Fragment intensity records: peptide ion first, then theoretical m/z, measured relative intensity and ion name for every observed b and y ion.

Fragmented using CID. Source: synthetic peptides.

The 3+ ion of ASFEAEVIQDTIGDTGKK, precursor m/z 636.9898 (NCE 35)
	m/z 433.277 (4) y4
	m/z 435.187 (10) b4
	m/z 506.225 (6) b5
	m/z 531.775 (6) y10^2
	m/z 588.317 (18) y11^2
	m/z 605.325 (4) y6
	m/z 702.372 (26) y13^2
	m/z 734.336 (2) b7
	m/z 737.891 (75) y14^2
	m/z 802.412 (61) y15^2
	m/z 875.947 (100) y16^2
	m/z 919.463 (26) y17^2

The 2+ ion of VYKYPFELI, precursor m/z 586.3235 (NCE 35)
	m/z 245.186 (26) y2
	m/z 263.139 (18) b2
	m/z 326.179 (1) b5^2
	m/z 374.229 (2) y3
	m/z 391.234 (14) b3
	m/z 399.713 (3) b6^2
	m/z 455.258 (73) y7^2
	m/z 464.234 (9) b7^2
	m/z 520.776 (58) b8^2
	m/z 521.297 (30) y4
	m/z 536.789 (13) y8^2
	m/z 554.297 (29) b4
	m/z 618.350 (35) y5
	m/z 651.350 (4) b5
	m/z 781.413 (51) y6
	m/z 798.419 (8) b6
	m/z 909.508 (100) y7
	m/z 927.461 (47) b7
	m/z 1040.545 (16) b8
	m/z 1072.571 (13) y8

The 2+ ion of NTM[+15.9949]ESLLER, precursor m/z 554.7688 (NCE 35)
	m/z 175.119 (18) y1
	m/z 216.098 (36) b2
	m/z 304.162 (55) y2
	m/z 363.133 (18) b3
	m/z 417.246 (64) y3
	m/z 447.223 (36) y7^2
	m/z 492.176 (27) b4
	m/z 497.747 (100) y8^2
	m/z 530.330 (36) y4
	m/z 617.362 (73) y5
	m/z 692.292 (9) b6
	m/z 746.404 (91) y6
	m/z 805.376 (9) b7
	m/z 893.440 (100) y7
	m/z 934.419 (9) b8

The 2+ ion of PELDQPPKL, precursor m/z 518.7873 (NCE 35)
	m/z 227.103 (43) b2
	m/z 227.655 (6) y4^2
	m/z 260.197 (11) y2
	m/z 340.187 (20) b3
	m/z 357.250 (16) y3
	m/z 405.740 (6) y7^2
	m/z 453.240 (50) b8^2
	m/z 454.302 (86) y4
	m/z 455.214 (100) b4
	m/z 470.261 (10) y8^2
	m/z 582.361 (40) y5
	m/z 583.272 (50) b5
	m/z 680.325 (9) b6
	m/z 697.388 (24) y6
	m/z 777.378 (10) b7
	m/z 810.472 (73) y7
	m/z 905.473 (11) b8
	m/z 939.515 (11) y8